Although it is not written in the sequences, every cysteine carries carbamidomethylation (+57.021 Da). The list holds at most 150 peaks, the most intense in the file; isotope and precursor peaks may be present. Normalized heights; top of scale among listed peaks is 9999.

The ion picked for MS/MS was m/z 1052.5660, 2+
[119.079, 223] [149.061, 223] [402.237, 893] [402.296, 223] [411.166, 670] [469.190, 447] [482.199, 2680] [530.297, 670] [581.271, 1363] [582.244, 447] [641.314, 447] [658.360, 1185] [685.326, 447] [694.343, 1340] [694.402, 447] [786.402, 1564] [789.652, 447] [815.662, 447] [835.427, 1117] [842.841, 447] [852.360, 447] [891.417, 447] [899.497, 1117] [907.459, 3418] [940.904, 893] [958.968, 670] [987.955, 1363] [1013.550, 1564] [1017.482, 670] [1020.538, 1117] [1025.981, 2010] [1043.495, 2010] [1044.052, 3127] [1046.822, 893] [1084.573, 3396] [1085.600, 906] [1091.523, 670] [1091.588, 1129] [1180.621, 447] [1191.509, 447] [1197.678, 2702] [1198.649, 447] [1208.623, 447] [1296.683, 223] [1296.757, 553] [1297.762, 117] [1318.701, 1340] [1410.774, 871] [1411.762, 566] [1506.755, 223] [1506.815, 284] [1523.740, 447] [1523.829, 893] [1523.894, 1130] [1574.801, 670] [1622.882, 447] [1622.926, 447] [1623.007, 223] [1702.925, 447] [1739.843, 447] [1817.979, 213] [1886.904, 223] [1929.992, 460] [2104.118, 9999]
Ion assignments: y3 +NLR (402.24), y4 +Q (530.30), y5 +Q (658.36), y6 +Q (786.40), y7 +L (899.50), y8 +N (1013.55), y9 +A (1084.57), y10 +I (1197.68), y11 +V (1296.76), y12 +N (1410.77), y13 +L (1523.89), y14 +V (1622.93), b4 (411.17), b5 +A (482.20), b6 +V (581.27), b7 +L (694.34), b9 +NV (907.46), b10 +I (1020.54), b11 +A (1091.59), b13 +NL (1318.70), b15 +QQ (1574.80), b18 +QNL (1929.99), y10-NH3 (1180.62), y13-NH3 (1506.82), precursor-NH3++ (1044.05), precursor (2104.12), y11 iso1 (1297.76)
Potential peptides: {"(-17.03)-QNANAVLNVIANLQQQNLR": 0.99}
Theoretical neutral mass: 2103.1185 Da
Mass error: -0.5 ppm
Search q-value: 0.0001
Organism: Arabidopsis thaliana

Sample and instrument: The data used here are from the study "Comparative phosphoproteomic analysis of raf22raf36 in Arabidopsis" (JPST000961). Sample from Arabidopsis thaliana. Digestion: trypsin. MS/MS acquired on TripleTOF 5600.